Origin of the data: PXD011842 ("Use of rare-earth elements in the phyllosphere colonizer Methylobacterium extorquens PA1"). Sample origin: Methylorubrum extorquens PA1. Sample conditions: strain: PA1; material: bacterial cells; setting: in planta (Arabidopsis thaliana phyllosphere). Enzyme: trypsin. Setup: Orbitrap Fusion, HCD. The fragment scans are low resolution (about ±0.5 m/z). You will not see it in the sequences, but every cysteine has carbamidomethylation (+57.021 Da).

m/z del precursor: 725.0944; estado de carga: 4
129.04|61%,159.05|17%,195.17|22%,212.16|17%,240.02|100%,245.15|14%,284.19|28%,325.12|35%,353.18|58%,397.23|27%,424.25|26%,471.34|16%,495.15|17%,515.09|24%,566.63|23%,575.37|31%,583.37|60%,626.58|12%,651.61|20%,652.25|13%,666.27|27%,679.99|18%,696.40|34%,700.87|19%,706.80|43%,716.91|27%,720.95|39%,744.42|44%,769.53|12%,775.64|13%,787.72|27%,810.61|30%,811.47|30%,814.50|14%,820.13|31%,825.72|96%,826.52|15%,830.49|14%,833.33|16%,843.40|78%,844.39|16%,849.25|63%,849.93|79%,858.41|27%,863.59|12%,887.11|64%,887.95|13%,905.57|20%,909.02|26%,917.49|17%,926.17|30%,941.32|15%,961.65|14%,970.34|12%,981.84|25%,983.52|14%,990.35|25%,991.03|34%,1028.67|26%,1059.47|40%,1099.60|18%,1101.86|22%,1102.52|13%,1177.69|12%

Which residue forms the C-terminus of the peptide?
K, that is, lysine.

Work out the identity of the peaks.
y(1)-H2O+ (129.04), imm. W (159.05), a(2)+ (212.16), b(2)+ (240.02), y(2)+ (284.19), a(3)+ (325.12), b(3)+ (353.18), y(3)+ (397.23), b(4)+ (424.25), y(7)++ (471.34), b(13)+++ (495.15), y(4)+ (583.37), y(5)+ (696.40), parent-H2O++++ (720.95), y(19)+++ (744.42), y(6)+ (810.61), y(21)+++ (825.72), y(22)+++ (849.25), y(15)++ (858.41), y(23)+++ (887.11), y(16)++ (909.02), y(17)++ (990.35), y(8)+ (1028.67), y(18)++ (1059.47), y(9)+ (1099.60)

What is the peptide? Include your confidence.
[Gln->pyro-Glu]-QQLADELHYTGDKNDSASMNIWLHK (confidence 99%)

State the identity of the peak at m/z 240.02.
m/z 240.02 = b(2)+; the first 2 residues (QQ), charge 1+.

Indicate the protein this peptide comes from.
DUF3597 domain-containing protein (KEC54_25235, A0AAX3WFK1), residues 99 to 123; it is shared, with other genes numbering 1.